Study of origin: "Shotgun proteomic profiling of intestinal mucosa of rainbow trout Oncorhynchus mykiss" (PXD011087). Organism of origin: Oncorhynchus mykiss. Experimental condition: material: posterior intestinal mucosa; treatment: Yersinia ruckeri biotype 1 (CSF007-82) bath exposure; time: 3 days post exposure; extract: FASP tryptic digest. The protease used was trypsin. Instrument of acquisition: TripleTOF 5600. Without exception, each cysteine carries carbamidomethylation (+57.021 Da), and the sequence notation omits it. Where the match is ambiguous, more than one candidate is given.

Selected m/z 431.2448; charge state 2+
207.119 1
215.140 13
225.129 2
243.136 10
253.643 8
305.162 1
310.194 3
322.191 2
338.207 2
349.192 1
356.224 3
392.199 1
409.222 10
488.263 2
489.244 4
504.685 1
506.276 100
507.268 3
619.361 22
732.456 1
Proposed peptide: ELLPSFR
How sure: 0.98
Modified residues: none
Error: -0.6 ppm
Matched intensity: 93%
Cleavages seen: 4 of 6
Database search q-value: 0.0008
Neutral mass: 860.475 Da
Order not shown by the fragments: E1-L2, F6-R7
Explained peaks:
a2	215.140
b2	243.136
y4++	253.643
y2-NH3	305.162
y2	322.191
b3-H2O	338.207
b3	356.224
y3-NH3	392.199
y3	409.222
y4-H2O	488.263
y4-NH3	489.244
y4	506.276
y5	619.361